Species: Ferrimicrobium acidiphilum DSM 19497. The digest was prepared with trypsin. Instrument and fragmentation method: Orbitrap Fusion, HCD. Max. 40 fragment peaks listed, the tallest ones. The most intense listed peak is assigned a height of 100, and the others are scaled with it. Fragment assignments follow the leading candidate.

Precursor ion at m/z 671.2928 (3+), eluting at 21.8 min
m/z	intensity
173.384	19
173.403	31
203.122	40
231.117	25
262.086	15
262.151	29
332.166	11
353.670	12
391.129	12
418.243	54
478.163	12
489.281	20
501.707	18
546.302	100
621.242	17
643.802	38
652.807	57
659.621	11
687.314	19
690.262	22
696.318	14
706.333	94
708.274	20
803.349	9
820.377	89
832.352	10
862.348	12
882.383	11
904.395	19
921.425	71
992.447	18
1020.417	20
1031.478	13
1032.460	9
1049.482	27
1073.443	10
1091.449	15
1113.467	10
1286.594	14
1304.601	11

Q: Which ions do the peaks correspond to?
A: a2 at 203.122, b2 at 231.117, internal-TC[+57.0215] at 262.086, y2 at 262.151, b3 at 332.166, y7 2+ at 353.670, internal-TC[+57.0215]E at 391.129, y4 at 418.243, internal-TC[+57.0215]ES at 478.163, y5 at 489.281, y6 at 546.302, b5 at 621.242, y14-H2O 2+ at 643.802, y14 2+ at 652.807, y15-H2O 2+ at 687.314, b6-H2O at 690.262, y15 2+ at 696.318, y7 at 706.333, b6 at 708.274, y8-NH3 at 803.349, y8 at 820.377, y17-NH3 2+ at 832.352, b8 at 862.348, y18-H2O 2+ at 882.383, y9-NH3 at 904.395, y9 at 921.425, b10 at 1020.417, y11-H2O at 1031.478, y11-NH3 at 1032.460, y11 at 1049.482, b11-H2O at 1073.443, b11 at 1091.449, y14-H2O at 1286.594, y14 at 1304.601

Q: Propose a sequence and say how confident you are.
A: VMTC[+57.0215]ESPGTGATNC[+57.0215]GAGVSR (very high, 99%)

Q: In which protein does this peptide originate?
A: Periplasmic oligopeptide-binding protein (oppA, A0A0D8FXN5), residues 440 to 459.

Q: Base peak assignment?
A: For m/z 546.302, the assignment is y6: the last 6 residues (GAGVSR), charge 1+.

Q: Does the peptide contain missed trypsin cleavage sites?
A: The peptide contains none.